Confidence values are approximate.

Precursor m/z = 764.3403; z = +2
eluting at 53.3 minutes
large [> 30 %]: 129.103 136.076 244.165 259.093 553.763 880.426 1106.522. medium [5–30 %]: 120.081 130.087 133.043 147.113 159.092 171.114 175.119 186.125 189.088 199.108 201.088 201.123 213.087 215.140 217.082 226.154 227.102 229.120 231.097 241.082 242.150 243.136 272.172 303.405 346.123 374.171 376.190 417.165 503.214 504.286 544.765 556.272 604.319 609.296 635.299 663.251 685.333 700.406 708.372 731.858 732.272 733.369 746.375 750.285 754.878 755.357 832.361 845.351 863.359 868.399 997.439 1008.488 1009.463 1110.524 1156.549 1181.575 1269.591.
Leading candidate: EEYPEFEC[Carbamidomethyl]SIPK (99%)
Molecular formula: C68H98N14O24S; Calculated mass: 1526.6599 Da; Precursor error: +4.0 ppm; Share of listed intensity explained: 66%; Bond coverage: 8 of 11; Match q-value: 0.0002; Observed mass: 1526.666 Da; Order taken from the database: C8-I10
What each peak is: 147.113 y1 +K, 244.165 y2 +P, 604.319 y5 +C[Carbamidomethyl]SI, 733.369 y6 +E, 880.426 y7 +F, 1009.463 y8 +E, 1106.522 y9 +P, 553.763 y9^2, 1269.591 y10 +Y, 635.299 y10^2, 259.093 b2 +EE, 129.103 y1-H2O, 130.087 y1-NH3, 226.154 y2-H2O, 544.765 y9-H2O^2, 241.082 b2-H2O, 231.097 a2, 199.108 internal PE-CO, 201.123 internal SI, 227.102 internal PE, 374.171 internal PEF, 503.214 internal PEFE, 120.081 F immonium, 133.043 C(cam) immonium, 136.076 Y immonium

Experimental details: Cleavage enzyme: trypsin. Fragmentation: HCD.